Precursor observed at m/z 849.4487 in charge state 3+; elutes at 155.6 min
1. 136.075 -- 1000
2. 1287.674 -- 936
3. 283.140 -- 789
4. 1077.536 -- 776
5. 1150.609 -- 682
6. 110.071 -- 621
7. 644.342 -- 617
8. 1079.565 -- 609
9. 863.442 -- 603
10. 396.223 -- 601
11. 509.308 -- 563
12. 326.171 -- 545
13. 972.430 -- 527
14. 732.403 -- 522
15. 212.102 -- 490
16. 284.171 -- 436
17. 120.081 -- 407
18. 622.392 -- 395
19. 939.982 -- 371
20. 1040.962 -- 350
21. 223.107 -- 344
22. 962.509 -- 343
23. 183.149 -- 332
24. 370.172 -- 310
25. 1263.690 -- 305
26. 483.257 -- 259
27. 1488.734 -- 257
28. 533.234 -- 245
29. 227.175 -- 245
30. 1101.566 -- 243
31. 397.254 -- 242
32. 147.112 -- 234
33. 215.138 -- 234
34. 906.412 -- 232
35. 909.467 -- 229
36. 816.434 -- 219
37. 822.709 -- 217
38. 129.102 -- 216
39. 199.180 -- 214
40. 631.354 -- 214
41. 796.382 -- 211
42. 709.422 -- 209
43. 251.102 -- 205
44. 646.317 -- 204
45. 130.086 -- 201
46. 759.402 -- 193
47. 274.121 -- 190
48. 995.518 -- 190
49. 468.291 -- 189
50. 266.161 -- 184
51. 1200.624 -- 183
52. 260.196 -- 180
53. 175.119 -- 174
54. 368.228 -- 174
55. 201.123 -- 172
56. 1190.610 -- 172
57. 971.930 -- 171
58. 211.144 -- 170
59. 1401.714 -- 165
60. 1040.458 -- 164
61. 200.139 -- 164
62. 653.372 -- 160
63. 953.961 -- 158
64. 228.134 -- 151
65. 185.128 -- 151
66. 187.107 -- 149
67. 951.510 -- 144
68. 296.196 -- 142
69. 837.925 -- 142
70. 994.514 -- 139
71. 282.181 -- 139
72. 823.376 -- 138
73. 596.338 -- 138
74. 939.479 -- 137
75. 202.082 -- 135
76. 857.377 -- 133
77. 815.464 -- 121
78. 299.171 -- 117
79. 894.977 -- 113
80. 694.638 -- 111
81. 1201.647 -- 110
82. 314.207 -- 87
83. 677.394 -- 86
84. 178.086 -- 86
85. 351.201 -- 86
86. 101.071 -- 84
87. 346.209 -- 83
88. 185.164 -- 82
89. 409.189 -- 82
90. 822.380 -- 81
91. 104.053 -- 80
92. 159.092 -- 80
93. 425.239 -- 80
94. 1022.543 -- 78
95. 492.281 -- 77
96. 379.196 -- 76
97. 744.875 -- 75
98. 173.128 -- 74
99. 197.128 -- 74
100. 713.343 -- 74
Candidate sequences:
- YSPNAIIISVSNPLDVMTYAIHK (0.99)
Modifications: none | Molecular formula: C116H184N28O34S | Intensity explained: 53% | Bonds covered: 18 of 22 | Residues the ladder does not order: Y1-S2, P3-A5, S9-V10
Annotated peaks: imm. M (104.053), imm. H (110.071), y1-H2O (129.102), y1-NH3 (130.086), imm. Y (136.075), y1 (147.112), a2 (223.107), b2 (251.102), y2-H2O (266.161), int. PNA (283.140), y2 (284.171), int. IIS-H2O (296.196), int. NAI (299.171), int. IIS (314.207), int. PLD (326.171), int. SPNA (370.172), int. PNAI (396.223), y3 (397.254), int. PLDV (425.239), y4 (468.291), int. PNAII (509.308), b5 (533.234), int. PNAIII (622.392), y5 (631.354), y11 2+ (644.342), b6 (646.317), y6 (732.403), y13 2+ (744.875), b7 (759.402), y15 2+ (837.925), y7 (863.442), y8 (962.509), y9 (1077.536), y10 (1190.610), b22 2+ (1200.624), y11 (1287.674), y12 (1401.714), y13 (1488.734)
Probably mixed in: AAMYIAGLIDTLEYR, charge 2, m/z 850.44; its peaks: y1 (175.119), b3 (274.121), y6 (796.382), y7 (909.467), y8 (1022.543), y9 (1079.565), y10 (1150.609), y11 (1263.690)

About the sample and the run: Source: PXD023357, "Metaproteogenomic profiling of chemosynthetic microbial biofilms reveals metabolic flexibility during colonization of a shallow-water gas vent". The sample: organism: microbial mat metagenome (Epsilon- and Gammaproteobacteria); material: filamentous microbial biofilm; setting: shallow-water marine gas vent, about 3 m depth; extract: total protein, Laemmli buffer and urea, in-gel trypsin digest; method: label-free nanoLC-MS/MS, C18, Q Exactive HF, data-dependent acquisition. Enzyme: trypsin.